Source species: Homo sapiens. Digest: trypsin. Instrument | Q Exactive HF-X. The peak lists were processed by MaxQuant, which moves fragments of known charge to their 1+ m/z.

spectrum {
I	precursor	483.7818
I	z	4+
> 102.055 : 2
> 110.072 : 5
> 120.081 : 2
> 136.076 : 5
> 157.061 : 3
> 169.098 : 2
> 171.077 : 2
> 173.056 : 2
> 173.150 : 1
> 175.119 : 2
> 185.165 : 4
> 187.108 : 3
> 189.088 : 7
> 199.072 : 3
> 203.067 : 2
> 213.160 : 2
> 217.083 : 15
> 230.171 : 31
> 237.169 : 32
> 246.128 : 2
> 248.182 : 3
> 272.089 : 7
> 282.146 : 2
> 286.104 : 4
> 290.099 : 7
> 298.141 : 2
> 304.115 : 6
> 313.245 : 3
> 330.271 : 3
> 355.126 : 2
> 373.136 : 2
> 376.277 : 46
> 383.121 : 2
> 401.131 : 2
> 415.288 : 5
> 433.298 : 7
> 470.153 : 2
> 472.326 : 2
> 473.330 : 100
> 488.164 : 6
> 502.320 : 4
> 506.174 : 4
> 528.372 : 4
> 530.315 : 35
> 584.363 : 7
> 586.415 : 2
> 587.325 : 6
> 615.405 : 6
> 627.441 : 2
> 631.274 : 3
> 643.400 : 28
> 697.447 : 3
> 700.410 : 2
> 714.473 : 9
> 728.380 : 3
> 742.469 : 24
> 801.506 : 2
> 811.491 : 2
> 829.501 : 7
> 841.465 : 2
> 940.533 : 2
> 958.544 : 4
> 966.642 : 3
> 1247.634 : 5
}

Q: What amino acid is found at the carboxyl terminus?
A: Lysine, written K.

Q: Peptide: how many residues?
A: Residue count: 14.

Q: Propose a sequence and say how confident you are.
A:
* DGK[+229.1629]LVSESSDVLPK[+229.1629] (near certain, 99%)

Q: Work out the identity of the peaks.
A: 102.055 [imm E] | 169.098 [int(VS-H2O)] | 173.056 [b2] | 185.165 [int(LV-CO)] | 187.108 [int(VS)] | 189.088 [int(SE-CO)] | 199.072 [int(SE-H2O)] | 203.067 [int(SD)] | 213.160 [int(LV)] | 217.083 [int(SE)] | 230.171 [whole tag] | 237.169 [y2^2] | 272.089 [int(SSD-H2O)] | 286.104 [int(SES-H2O)] | 290.099 [int(SSD)] | 304.115 [int(SES)] | 376.277 [y1] | 415.288 [int(GK[+229.1629])] | 473.330 [y2] | 502.320 [a3] | 528.372 [int(GK[+229.1629]L)] | 530.315 [b3] | 586.415 [y3] | 615.405 [a4] | 627.441 [int(GK[+229.1629]LV)] | 643.400 [b4] | 714.473 [a5] | 742.469 [b5] | 801.506 [a6] | 811.491 [b6-H2O] | 829.501 [b6] | 940.533 [b7-H2O] | 958.544 [b7] | 1247.634 [b10]

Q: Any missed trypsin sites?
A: Cleavage was missed after K3, for a total of 1.